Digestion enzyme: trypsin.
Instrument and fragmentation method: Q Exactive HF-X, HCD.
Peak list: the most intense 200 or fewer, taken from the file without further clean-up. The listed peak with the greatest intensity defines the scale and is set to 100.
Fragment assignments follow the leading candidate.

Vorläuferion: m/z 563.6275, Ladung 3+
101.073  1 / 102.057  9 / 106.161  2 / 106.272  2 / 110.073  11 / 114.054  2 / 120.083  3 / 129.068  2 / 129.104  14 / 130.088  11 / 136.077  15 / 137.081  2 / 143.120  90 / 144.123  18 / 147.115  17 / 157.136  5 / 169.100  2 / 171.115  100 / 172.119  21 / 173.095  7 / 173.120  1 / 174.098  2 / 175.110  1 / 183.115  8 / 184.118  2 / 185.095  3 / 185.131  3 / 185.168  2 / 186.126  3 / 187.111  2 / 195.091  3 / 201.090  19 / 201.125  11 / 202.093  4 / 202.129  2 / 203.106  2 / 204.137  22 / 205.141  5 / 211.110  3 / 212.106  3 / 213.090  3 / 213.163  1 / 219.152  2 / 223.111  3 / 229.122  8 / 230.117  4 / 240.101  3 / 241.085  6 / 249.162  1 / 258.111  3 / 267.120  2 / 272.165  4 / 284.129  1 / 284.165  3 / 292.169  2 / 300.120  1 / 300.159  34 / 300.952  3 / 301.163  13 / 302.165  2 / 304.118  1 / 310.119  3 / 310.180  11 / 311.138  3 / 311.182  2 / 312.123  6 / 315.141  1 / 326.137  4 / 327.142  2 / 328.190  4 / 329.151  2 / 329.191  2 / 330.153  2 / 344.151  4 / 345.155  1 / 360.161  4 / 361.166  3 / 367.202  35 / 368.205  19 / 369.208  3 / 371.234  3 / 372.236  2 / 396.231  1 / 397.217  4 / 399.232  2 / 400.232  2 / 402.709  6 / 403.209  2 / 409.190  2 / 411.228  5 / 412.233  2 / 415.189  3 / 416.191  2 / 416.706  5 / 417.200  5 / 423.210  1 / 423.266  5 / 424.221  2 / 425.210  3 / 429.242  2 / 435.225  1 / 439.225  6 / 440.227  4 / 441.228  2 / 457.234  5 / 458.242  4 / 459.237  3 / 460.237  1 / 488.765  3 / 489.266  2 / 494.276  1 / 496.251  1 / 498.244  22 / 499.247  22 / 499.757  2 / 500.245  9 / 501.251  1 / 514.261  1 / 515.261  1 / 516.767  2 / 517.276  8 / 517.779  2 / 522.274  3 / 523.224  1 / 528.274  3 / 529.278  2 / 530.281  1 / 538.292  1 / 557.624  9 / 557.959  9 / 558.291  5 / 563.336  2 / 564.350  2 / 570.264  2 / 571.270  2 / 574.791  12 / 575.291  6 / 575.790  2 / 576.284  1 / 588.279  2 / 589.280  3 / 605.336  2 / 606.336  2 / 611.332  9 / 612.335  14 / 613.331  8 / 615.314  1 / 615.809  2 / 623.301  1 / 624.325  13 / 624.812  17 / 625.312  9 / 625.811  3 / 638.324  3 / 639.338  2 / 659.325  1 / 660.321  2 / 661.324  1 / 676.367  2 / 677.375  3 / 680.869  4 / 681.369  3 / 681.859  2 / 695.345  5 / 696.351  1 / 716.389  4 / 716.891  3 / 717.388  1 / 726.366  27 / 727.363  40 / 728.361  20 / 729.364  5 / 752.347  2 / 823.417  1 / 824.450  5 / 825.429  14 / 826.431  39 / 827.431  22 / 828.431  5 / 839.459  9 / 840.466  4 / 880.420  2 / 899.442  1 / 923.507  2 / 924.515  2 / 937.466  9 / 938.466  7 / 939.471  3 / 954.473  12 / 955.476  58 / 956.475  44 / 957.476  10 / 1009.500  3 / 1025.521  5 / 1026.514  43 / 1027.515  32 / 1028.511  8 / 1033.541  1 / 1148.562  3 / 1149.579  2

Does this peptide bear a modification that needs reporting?
No modification to report.

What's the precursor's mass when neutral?
A neutral mass of 1687.861 Da follows from (m/z − 1.00728) × 3.

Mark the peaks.
y1 = 147.115; y2 = 310.180; y3 = 423.266; y4 = 538.292; y5 = 639.338; y7 = 839.459; y8²⁺ = 488.765; y9 = 1033.541; y9²⁺ = 517.276; y10 = 1148.562; y10²⁺ = 574.791; y11²⁺ = 624.325; y12²⁺ = 680.869; y13²⁺ = 716.389; b2 = 258.111; b3 = 329.151; y1-H2O = 129.104; y1-NH3 = 130.088; y2-H2O = 292.169; y7-H2O²⁺ = 411.228; y11-H2O²⁺ = 615.314; y11-NH3²⁺ = 615.809; b2-H2O = 240.101; b2-NH3 = 241.085; b3-H2O = 311.138; b3-NH3 = 312.123; b4-H2O = 424.221; b4-NH3 = 425.210; b6-H2O = 638.324; b7-H2O = 695.345; b8-H2O²⁺ = 416.706; b8-NH3²⁺ = 417.200; b10-H2O²⁺ = 516.767; b12-H2O²⁺ = 624.812; a1 = 101.073; a2 = 230.117; p-H2O³⁺ = 557.624; internal STD = 304.118; internal DGH = 310.119; internal LVD = 328.190; internal VDGH = 409.190; immonium E = 102.057; immonium H = 110.073; immonium Y = 136.077; immonium Y M+1 = 137.081; y2 M+1 = 311.182; internal LVD M+1 = 329.191; y8²⁺ M+1 = 489.266; y9²⁺ M+1 = 517.779; p-H2O³⁺ M+1 = 557.959; p-H2O³⁺ M+2 = 558.291; y10²⁺ M+1 = 575.291; y10²⁺ M+2 = 575.790; b12-H2O²⁺ M+1 = 625.312; b12-H2O²⁺ M+2 = 625.811; y12²⁺ M+1 = 681.369; b7-H2O M+1 = 696.351; y13²⁺ M+1 = 716.891; y13²⁺ M+2 = 717.388; y7 M+1 = 840.466

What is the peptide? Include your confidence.
1) QEALVDGHLSTDIYK, 99%
Probable second peptide in the scan: VAEVDIMYGK (2+), giving b2 = 171.115; y2 = 204.137; b3 = 300.159; y3 = 367.202; b4 = 399.232; y4 = 498.244; b5 = 514.261; y5 = 611.332; y7 = 825.429; y8 = 954.473